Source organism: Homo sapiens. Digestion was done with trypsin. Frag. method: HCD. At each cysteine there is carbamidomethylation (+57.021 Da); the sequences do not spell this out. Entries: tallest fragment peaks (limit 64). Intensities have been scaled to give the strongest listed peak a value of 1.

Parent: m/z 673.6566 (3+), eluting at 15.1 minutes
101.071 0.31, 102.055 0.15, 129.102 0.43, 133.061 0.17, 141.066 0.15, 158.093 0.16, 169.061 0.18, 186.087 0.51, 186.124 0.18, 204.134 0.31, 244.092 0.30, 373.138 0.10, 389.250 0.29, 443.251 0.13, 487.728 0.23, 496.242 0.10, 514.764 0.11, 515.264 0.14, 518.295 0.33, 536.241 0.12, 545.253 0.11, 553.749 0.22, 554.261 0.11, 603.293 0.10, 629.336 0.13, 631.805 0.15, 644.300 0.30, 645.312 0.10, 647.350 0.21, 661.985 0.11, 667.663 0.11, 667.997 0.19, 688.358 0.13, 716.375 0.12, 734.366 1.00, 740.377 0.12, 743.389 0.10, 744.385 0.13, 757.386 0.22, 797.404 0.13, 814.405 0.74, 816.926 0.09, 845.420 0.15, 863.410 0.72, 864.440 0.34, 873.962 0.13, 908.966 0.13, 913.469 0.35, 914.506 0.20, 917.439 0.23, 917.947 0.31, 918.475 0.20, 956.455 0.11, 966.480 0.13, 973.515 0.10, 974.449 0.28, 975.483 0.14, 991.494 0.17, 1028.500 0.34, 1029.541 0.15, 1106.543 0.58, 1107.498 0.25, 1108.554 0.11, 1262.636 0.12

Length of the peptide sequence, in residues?
Residue count: 19.

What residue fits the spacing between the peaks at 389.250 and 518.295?
The gap comes to 129.045. The residue that fits is glutamate (E), residue mass 129.043.

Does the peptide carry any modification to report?
None to report.

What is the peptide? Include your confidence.
ANSNKELGVDQESEEGKGK (0.99)

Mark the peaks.
204.13 y2 | 389.25 y4 | 518.30 y5 | 734.37 y7 | 863.41 y8 | 496.24 y9(2+) | 553.75 y10(2+) | 603.29 y11(2+) | 631.81 y12(2+) | 917.44 y17(2+) | 974.45 y18(2+) | 186.09 b2 | 515.26 b5 | 644.30 b6 | 757.39 b7 | 814.41 b8 | 913.47 b9 | 1028.50 b10 | 514.76 b10(2+) | 129.10 y1-H2O | 186.12 y2-H2O | 629.34 y6-H2O | 487.73 y9-NH3(2+) | 169.06 b2-NH3 | 158.09 a2 | 667.66 precursor-H2O(3+) | 244.09 int DQ | 373.14 int DQE | 101.07 Imm-Q | 102.06 Imm-E | 668.00 precursor-H2O(3+) iso1 | 917.95 y17(2+) iso1

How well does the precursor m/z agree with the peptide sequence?
Theory gives m/z 673.6590; the error is then -3.6 ppm.

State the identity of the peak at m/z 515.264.
m/z 515.264 is identified as b5, representing the first 5 residues (ANSNK), charge 1+.

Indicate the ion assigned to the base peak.
mz=734.366; ion=y7; description=the last 7 residues (SEEGKGK), charge 1+

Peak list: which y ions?
y2, y4, y5, y7, y8, y9, y10, y11, y12, y17 and y18.